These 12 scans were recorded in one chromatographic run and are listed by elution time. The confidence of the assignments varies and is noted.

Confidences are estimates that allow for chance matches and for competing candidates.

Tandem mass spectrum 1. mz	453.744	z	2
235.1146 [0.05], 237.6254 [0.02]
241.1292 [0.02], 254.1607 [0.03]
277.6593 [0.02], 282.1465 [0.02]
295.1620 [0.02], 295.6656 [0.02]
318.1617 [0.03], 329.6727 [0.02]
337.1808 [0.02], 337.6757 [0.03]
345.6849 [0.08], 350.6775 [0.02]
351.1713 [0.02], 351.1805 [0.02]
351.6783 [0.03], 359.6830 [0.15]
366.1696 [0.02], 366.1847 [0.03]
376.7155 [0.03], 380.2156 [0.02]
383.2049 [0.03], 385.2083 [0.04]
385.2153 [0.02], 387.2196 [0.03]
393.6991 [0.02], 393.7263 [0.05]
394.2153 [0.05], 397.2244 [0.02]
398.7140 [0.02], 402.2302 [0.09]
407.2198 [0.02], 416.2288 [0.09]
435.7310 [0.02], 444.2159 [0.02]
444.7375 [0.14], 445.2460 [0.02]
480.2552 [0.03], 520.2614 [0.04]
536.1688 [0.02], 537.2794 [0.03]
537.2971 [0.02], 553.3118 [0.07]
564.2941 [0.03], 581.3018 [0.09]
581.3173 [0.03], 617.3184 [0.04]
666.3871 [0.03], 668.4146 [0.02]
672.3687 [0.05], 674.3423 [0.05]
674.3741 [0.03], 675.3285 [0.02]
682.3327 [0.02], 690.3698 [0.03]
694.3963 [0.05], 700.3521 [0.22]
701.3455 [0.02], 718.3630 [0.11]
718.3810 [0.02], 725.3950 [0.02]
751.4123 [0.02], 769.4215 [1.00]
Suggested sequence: HPREPTLG - near certain
Molecular formula: C39H63N13O12
Ions assigned:
387.2196,y4+
672.3687,y6+ +RE
769.4215,y7+ +P
385.2153,y7++
235.1146,b2+ +HP
520.2614,b4+ +RE
617.3184,b5+ +P
718.3630,b6+ +T
359.6830,b6++
416.2288,b7++ +L
751.4123,y7-H2O+
700.3521,b6-H2O+
701.3455,b6-NH3+
350.6775,b6-H2O++
351.1713,b6-NH3++
407.2198,b7-H2O++
690.3698,a6+
444.7375,parent-H2O++
254.1607,internal PR
383.2049,internal PRE
480.2552,internal PREP
581.3018,internal PREPT

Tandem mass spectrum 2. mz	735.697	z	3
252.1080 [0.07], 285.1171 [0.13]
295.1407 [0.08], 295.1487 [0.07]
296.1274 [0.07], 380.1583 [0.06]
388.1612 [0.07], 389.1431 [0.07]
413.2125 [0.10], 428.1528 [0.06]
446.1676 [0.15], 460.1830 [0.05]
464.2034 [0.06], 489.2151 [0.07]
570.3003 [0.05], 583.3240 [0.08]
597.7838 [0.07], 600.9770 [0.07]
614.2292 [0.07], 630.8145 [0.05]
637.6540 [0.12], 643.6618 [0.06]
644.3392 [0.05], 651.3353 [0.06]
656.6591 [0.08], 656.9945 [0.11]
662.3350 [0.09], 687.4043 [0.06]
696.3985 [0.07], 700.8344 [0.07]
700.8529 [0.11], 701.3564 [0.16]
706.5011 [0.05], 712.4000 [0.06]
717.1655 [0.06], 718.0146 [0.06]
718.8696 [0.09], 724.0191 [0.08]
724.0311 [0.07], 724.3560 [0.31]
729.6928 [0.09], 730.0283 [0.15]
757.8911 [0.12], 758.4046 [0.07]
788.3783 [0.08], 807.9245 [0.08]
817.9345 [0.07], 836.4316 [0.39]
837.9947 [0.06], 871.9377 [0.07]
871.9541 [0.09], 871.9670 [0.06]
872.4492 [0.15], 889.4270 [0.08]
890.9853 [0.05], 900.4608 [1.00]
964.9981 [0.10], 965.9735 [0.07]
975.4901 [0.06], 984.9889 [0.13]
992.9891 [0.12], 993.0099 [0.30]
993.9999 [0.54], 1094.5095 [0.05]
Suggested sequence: GYGQGAGTLSTDKGESLGIKHE - very likely
Molecular formula: C93H149N27O35
Ions assigned:
285.1171,y2+ +HE
413.2125,y3+ +K
583.3240,y5+ +GI
696.3985,y6+ +L
700.8529,y13++
807.9245,y15++ +TL
836.4316,y16++ +G
871.9541,y17++ +A
900.4608,y18++ +G
993.0099,y20++ +GQ
662.3350,y20+++
388.1612,b4-H2O+
389.1431,b4-NH3+
446.1676,b5-NH3+
729.6928,parent-H2O+++
730.0283,parent-NH3+++
701.3564,y13++ isotope
872.4492,y17++ isotope

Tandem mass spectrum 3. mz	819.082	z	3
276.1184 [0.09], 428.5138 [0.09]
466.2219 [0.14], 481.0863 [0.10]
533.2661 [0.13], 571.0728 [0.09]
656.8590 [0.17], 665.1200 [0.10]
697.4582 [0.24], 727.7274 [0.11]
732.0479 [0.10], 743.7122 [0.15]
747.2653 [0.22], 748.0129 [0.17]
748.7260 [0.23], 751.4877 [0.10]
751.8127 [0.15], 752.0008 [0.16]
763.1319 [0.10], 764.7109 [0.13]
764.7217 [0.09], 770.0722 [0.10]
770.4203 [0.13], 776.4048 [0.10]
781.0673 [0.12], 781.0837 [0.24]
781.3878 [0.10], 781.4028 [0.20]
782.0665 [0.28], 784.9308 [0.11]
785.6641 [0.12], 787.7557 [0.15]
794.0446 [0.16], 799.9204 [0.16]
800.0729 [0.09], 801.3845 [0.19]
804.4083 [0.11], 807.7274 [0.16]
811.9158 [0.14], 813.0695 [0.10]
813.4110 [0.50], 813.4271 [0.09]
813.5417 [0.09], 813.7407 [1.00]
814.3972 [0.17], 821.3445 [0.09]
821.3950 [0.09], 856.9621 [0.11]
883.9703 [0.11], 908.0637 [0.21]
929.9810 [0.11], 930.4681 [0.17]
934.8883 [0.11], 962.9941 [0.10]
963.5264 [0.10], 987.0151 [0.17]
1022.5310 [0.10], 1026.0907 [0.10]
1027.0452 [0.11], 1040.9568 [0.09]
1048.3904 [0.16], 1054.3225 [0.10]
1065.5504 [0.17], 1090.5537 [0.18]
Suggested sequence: NPNSAIFGGARPREEVVQKEQE - toss-up
Ions assigned:
276.1184,y2+ +QE
533.2661,y4+ +KE
929.9810,y16++
1065.5504,y19++ +SAI
781.0673,y21+++ +PN
801.3845,b8+
1090.5537,b20++
813.0695,parent-H2O+++
813.4110,parent-NH3+++
781.4028,y21+++ isotope
813.7407,parent-NH3+++ isotope

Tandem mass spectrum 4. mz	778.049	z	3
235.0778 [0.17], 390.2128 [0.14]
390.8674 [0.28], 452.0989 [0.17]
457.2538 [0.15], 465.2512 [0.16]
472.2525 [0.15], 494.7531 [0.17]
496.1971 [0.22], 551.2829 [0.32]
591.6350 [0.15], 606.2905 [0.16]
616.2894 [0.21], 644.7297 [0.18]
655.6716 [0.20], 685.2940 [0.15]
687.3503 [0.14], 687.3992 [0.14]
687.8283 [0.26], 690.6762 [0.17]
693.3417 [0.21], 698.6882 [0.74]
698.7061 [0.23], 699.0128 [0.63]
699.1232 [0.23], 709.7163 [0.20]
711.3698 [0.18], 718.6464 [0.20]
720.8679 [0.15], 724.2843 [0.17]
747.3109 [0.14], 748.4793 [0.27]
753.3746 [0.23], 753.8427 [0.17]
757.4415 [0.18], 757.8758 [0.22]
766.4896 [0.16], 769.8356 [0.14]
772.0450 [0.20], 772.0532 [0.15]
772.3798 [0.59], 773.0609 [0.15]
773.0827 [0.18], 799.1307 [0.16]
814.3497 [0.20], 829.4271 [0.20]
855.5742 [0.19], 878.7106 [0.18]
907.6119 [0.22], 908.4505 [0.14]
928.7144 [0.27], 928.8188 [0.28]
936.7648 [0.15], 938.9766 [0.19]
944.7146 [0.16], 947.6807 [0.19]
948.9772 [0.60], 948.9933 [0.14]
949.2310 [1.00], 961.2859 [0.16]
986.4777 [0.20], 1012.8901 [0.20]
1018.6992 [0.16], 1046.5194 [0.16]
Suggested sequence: SGEDKSNIKAAWGKIGGHGAEYG - toss-up
Ions assigned:
496.1971,y5+
747.3109,y8+ +GGH
494.7531,y10++ +KI
616.2894,y12++ +WG
908.4505,y18++
551.2829,b11++
814.3497,b8-NH3+
938.9766,b19-NH3++
772.0450,parent-H2O+++
772.3798,parent-NH3+++

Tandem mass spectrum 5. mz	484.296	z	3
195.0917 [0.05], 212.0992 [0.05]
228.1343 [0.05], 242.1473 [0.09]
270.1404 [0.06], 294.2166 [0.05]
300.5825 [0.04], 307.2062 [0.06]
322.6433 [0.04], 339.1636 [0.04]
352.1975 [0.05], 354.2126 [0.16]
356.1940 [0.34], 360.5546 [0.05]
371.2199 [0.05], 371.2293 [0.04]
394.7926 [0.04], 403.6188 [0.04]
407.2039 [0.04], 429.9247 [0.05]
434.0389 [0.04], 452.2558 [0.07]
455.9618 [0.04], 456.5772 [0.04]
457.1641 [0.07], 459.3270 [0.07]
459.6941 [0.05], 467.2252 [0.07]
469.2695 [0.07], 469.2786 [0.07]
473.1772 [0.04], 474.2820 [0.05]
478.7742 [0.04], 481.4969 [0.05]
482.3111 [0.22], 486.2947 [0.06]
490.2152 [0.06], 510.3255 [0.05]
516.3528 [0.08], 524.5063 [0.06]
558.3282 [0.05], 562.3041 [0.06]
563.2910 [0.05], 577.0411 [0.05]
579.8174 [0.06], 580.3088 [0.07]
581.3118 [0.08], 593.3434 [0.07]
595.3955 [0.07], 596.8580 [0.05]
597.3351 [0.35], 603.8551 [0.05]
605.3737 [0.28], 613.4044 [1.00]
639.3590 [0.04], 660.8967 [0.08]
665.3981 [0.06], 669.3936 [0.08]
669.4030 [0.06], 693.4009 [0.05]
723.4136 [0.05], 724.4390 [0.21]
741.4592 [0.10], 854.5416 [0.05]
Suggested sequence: LQNLQLQPGKAKL - near certain
Molecular formula: C65H115N19O18
Ions assigned:
459.3270,y4+
516.3528,y5+ +G
613.4044,y6+ +P
307.2062,y6++
741.4592,y7+ +Q
371.2293,y7++
854.5416,y8+ +L
605.3737,y11++ +NLQ
669.4030,y12++ +Q
242.1473,b2+ +LQ
356.1940,b3+ +N
469.2786,b4+ +L
597.3351,b5+ +Q
724.4390,y7-NH3+
596.8580,y11-NH3++
660.8967,y12-NH3++
339.1636,b3-NH3+
452.2558,b4-NH3+
580.3088,b5-NH3+
693.4009,b6-NH3+
228.1343,internal NL
354.2126,internal PGKA
482.3111,internal PGKAK

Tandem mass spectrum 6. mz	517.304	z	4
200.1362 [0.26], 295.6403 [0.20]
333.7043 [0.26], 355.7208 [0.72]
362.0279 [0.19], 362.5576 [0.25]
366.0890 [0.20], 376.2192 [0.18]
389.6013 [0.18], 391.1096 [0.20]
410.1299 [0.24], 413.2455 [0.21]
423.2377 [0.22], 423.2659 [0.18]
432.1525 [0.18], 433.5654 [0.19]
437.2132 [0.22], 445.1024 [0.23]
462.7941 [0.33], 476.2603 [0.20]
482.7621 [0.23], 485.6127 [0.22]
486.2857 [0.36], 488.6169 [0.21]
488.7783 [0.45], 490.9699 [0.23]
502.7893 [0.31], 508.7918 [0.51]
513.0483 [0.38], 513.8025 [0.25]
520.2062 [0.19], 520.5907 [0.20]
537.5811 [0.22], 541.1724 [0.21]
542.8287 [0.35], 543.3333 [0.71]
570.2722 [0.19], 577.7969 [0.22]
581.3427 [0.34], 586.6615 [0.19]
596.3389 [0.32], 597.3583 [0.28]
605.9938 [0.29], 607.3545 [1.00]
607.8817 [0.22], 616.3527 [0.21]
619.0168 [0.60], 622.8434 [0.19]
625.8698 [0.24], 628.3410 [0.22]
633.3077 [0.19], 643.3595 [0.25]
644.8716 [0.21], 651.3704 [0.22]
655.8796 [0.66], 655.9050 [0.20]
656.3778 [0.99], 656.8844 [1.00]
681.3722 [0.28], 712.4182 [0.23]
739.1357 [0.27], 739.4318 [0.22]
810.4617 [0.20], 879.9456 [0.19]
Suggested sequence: EAKKWLPELVDRAKNLR - very likely
Molecular formula: C93H156N28O25
Ions assigned:
486.2857,y8++
542.8287,y9++ +L
607.3545,y10++ +E
655.8796,y11++ +P
712.4182,y12++ +L
643.3595,b5+
482.7621,b8-H2O++
513.0483,parent-NH3++++
656.3778,y11++ isotope
656.8844,y11++ 2nd isotope

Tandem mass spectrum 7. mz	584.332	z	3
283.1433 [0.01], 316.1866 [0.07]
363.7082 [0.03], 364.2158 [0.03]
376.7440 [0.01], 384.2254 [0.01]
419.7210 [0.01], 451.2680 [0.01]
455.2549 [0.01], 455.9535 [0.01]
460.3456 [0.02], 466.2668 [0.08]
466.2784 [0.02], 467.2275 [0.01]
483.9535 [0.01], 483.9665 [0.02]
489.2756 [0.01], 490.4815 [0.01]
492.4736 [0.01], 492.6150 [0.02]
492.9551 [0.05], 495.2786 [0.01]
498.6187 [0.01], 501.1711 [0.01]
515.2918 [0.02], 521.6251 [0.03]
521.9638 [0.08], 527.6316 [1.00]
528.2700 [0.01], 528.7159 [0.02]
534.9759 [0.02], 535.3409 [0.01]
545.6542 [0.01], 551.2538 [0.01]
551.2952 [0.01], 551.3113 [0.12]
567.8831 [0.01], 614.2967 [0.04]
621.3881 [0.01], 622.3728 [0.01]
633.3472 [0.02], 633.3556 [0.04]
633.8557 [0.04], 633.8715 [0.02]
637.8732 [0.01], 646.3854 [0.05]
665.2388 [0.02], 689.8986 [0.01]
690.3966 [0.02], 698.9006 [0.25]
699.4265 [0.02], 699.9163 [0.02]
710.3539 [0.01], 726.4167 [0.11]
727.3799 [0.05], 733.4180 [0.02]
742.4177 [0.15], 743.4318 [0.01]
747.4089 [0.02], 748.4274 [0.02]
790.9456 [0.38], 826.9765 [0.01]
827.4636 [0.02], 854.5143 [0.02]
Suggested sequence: VAPSPANFIKPGKQPLS - very likely
Molecular formula: C81H131N21O22
Ions assigned:
316.1866,y3+ +PLS
726.4167,y7+
363.7082,y7++
854.5143,y8+ +K
698.9006,y13++
742.4177,y14++ +S
495.2786,y14+++
790.9456,y15++ +P
527.6316,y15+++
551.3113,y16+++ +A
689.8986,y13-H2O++
690.3966,y13-NH3++
733.4180,y14-H2O++
467.2275,internal PSPAN
614.2967,internal PSPANF

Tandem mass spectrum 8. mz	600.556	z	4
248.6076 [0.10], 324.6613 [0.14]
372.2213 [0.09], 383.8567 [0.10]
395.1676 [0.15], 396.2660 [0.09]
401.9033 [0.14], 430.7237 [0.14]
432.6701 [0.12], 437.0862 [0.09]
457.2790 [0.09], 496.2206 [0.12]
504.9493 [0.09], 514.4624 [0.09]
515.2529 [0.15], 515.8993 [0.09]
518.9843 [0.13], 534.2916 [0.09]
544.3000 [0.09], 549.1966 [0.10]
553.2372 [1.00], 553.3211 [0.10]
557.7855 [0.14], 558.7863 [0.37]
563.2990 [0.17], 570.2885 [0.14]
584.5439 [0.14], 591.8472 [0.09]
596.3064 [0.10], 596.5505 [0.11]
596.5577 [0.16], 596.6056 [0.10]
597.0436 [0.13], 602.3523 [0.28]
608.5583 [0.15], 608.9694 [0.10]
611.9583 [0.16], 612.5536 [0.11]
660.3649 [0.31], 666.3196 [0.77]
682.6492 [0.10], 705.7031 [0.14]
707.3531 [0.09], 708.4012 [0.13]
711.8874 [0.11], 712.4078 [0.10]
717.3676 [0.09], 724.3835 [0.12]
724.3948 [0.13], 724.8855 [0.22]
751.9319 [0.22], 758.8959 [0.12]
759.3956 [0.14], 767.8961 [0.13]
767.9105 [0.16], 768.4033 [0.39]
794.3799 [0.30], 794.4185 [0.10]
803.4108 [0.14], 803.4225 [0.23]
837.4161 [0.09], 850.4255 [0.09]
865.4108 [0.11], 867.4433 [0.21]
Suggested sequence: [Acetyl]-SHQTGIQASEDVKEIFARARN - very likely
Molecular formula: C101H163N33O35
Ions assigned:
602.3523,y10++
401.9033,y10+++
724.3835,y12++ +ED
767.8961,y13++ +S
803.4225,y14++ +A
867.4433,y15++ +Q
395.1676,b3+ +[Acetyl]-SHQ
496.2206,b4+ +T
248.6076,b4++
553.2372,b5+ +G
666.3196,b6+ +I
794.3799,b7+ +Q
865.4108,b8+ +A
717.3676,y6-NH3+
544.3000,y9-NH3++
758.8959,y13-H2O++
759.3956,y13-NH3++
794.4185,y14-H2O++
324.6613,b6-H2O++
837.4161,a8+
596.3064,parent-NH3++++
596.5577,parent-NH3++++ isotope

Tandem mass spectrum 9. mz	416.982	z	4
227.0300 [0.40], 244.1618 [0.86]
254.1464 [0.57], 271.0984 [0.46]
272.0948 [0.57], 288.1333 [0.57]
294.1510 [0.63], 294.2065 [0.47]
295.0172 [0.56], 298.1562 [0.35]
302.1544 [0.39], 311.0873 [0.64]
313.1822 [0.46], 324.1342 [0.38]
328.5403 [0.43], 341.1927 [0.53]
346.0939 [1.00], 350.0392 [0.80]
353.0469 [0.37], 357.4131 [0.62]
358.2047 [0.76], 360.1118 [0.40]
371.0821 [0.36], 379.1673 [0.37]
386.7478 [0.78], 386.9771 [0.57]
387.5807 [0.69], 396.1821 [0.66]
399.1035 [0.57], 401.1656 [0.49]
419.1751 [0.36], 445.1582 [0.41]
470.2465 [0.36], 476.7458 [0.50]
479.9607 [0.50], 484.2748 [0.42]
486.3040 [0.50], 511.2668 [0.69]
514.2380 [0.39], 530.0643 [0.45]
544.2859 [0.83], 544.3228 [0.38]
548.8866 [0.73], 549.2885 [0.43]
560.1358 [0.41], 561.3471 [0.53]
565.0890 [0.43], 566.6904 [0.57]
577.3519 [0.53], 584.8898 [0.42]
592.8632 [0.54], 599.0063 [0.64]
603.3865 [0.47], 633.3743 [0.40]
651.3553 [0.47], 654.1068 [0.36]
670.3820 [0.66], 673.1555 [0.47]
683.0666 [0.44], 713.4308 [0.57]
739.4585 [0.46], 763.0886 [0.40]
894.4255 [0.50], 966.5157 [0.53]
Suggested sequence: SKPIFAKMAFWNPK - very likely
Molecular formula: C81H121N19O17S
Ions assigned:
244.1618,y2+ +PK
358.2047,y3+ +N
544.2859,y4+ +W
511.2668,y8++
313.1822,b3+ +SKP

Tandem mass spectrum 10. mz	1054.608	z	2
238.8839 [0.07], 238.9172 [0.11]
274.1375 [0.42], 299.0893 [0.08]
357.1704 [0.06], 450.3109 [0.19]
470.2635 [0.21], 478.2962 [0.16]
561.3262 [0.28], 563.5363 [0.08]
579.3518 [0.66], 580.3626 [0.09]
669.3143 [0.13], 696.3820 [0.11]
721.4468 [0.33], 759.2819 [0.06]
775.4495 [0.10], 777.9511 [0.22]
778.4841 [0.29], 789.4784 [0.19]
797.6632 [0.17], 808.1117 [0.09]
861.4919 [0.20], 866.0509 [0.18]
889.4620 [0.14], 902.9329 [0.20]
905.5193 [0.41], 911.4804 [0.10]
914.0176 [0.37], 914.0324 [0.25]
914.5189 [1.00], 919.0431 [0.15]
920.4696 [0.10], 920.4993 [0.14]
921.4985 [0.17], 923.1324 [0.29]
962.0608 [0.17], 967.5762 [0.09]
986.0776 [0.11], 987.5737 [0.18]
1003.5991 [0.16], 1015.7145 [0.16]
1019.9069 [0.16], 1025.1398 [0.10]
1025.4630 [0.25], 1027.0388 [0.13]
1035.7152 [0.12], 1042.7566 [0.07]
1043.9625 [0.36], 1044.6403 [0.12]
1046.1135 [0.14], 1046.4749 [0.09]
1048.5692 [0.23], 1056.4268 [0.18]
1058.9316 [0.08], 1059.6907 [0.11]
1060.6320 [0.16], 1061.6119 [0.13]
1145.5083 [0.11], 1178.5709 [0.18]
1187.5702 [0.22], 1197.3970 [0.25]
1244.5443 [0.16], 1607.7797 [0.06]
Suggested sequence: APIPVTPIGTLKPQPQPVPAS - very likely
Molecular formula: C98H162N24O27
Ions assigned:
274.1375,y3+ +PAS
470.2635,y5+ +PV
920.4696,y9+
1048.5692,y10+ +K
914.0176,y18++
478.2962,b5+
579.3518,b6+ +T
789.4784,b8+ +PI
1060.6320,b11+ +GTL
962.0608,y19-NH3++
561.3262,b6-H2O+

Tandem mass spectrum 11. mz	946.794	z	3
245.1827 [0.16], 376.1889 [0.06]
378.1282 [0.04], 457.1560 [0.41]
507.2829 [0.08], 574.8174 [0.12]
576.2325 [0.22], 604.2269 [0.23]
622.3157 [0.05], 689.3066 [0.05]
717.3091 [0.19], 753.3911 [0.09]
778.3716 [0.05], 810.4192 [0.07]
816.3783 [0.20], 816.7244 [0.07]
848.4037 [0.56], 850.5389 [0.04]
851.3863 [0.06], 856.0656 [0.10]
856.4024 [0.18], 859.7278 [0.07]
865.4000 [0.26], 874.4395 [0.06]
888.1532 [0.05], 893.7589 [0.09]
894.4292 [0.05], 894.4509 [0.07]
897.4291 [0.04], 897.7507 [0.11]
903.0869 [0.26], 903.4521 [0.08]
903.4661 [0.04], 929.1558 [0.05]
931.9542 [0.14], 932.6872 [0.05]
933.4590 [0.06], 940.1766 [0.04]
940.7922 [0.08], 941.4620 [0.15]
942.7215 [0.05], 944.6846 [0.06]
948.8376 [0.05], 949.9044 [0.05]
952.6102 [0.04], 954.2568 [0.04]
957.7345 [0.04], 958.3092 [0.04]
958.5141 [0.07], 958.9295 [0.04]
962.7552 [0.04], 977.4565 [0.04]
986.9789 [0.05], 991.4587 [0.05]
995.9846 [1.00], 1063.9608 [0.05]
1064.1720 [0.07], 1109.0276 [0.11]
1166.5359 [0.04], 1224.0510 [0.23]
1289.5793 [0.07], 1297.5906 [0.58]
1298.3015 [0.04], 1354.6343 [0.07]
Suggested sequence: NYKPFDRILTEQNQDQPEDDFII - very likely
Molecular formula: C126H188N32O43
Ions assigned:
245.1827,y2+ +II
507.2829,y4+ +DF
622.3157,y5+ +D
848.4037,y7+ +PE
753.3911,b12++
810.4192,b13++ +N
874.4395,b14++ +Q
931.9542,b15++ +D
995.9846,b16++ +Q
1109.0276,b18++ +PE
1166.5359,b19++ +D
1224.0510,b20++ +D
1297.5906,b21++ +F
903.4521,b7-H2O+
986.9789,b16-H2O++
940.7922,parent-H2O+++
376.1889,internal DFI
378.1282,internal DDF
457.1560,internal PEDD
604.2269,internal PEDDF
717.3091,internal PEDDFI

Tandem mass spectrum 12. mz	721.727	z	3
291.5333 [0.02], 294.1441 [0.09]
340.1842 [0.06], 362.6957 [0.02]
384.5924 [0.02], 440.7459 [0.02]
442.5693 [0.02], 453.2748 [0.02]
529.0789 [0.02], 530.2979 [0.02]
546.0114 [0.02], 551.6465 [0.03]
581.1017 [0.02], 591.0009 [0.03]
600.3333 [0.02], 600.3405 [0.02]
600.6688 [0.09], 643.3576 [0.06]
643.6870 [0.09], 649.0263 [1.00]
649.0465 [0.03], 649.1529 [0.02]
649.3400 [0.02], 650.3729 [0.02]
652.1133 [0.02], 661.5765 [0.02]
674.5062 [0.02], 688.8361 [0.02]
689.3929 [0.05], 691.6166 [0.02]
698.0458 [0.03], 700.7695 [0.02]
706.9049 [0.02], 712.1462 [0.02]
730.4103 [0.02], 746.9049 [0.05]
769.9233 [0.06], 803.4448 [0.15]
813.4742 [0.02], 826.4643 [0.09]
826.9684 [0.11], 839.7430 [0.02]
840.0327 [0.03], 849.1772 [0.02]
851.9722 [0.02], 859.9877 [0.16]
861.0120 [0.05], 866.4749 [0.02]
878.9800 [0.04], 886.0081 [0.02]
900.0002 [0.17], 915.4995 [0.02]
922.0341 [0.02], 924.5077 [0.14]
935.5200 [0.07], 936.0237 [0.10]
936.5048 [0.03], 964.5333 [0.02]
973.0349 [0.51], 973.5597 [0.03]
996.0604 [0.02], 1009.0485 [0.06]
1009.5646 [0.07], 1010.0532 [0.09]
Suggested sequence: AFPELLDRVGGLGRFQLFQ - near certain
Molecular formula: C101H155N27O26
Ions assigned:
294.1441,y2+ +FQ
689.3929,y12++
746.9049,y13++ +D
803.4448,y14++ +L
859.9877,y15++ +L
924.5077,y16++ +E
973.0349,y17++ +P
649.0263,y17+++
698.0458,y18+++ +F
878.9800,b16++
935.5200,b17++ +L
1009.0485,b18++ +F
915.4995,y16-H2O++
340.1842,internal PEL
936.0237,b17++ isotope

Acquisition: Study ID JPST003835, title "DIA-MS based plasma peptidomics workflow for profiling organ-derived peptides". The sample originates from Mus musculus. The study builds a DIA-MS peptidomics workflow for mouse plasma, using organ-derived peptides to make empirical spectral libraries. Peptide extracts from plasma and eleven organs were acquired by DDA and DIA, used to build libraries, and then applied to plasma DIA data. The workflow contained no protease digestion step. Spectrometer: timsTOF HT.